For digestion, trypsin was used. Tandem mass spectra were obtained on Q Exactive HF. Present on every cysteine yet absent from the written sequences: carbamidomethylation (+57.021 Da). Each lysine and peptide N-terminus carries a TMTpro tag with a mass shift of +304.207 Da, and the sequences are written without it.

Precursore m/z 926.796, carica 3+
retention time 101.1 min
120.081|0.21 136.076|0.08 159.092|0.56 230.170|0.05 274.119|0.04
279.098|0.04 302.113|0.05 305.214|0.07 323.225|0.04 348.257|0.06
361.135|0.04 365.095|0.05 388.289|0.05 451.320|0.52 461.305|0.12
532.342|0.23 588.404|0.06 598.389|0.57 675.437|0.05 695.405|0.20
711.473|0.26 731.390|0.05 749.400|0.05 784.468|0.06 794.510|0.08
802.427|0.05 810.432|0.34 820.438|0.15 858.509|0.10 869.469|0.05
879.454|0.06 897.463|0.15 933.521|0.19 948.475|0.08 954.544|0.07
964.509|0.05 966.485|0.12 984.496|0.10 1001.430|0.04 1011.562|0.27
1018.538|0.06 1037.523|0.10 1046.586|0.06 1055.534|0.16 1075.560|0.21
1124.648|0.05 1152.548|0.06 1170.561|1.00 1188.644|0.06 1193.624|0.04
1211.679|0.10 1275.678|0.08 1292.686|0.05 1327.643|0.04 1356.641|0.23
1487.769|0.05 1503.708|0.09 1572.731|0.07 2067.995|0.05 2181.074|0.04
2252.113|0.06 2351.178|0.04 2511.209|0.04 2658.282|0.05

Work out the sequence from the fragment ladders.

The precursor sits at m/z 926.796 with charge 3+, so the neutral mass is 2777.366 Da.

y ions read from the C-terminal end; the starting point is water plus a proton (19.018):
y1 451.320: +432.302 = K(+304.21)
y2 598.389: +147.069 = F
y3 711.473: +113.084 = L/I
y4 858.509: +147.036 = M(+15.99)
y5 1018.538: +160.029 = C(+57.02)
y6 1075.560: +57.022 = G
y7 1188.644: +113.084 = L/I
y8 1275.678: +87.034 = S
Last y ion to whole peptide (MH+): 1502.70 = an unassigned stretch

For the b series, read from the N-terminus and start from a proton (1.007):
b ion 461.305: +460.298 = a gap that fits R, or G + V, after taking off the terminal +304.21 (order open)
b ion 532.342: +71.037 = A
b ion 695.405: +163.063 = Y
b ion 810.432: +115.027 = D
b ion 897.463: +87.031 = S
b ion 984.496: +87.033 = S
b ion 1055.534: +71.038 = A
b ion 1170.561: +115.027 = D
b ion 1356.641: +186.080 = W
b ion 1503.708: +147.067 = F

Partial sequence: {460.298}AYDSSADWFSLGCM[Oxidation]LFK. Any L could be I.

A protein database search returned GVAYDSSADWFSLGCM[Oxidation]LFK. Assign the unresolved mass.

460.298: [TMTpro]-GV, 460.297 by calculation
Calculated mass 2777.369 Da; observed 2777.366 Da.

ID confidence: confident, 99%
Peak identities:
- immonium F, 120.081
- immonium Y, 136.076
- immonium W, 159.092
- internal-DW-CO, 274.119
- internal-YD, 279.098
- internal-DW, 302.113
- tag ion, 305.214
- internal-DSSA, 361.135
- internal-GCM[Oxidation], 365.095
- y1, 451.320
- b2, 461.305
- b3, 532.342
- y2, 598.389
- b4, 695.405
- y3, 711.473
- y4-CH4SO, 794.510
- b5, 810.432
- y4, 858.509
- a6, 869.469
- b6-H2O, 879.454
- b6, 897.463
- y5-CH4SO, 954.544
- b7-H2O, 966.485
- b7, 984.496
- y6-CH4SO, 1011.562
- y5, 1018.538
- b8-H2O, 1037.523
- b8, 1055.534
- y6, 1075.560
- y7-CH4SO, 1124.648
- b9-H2O, 1152.548
- b9, 1170.561
- y7, 1188.644
- y8-CH4SO, 1211.679
- y8, 1275.678
- b10, 1356.641
- b11, 1503.708
- b12-H2O, 1572.731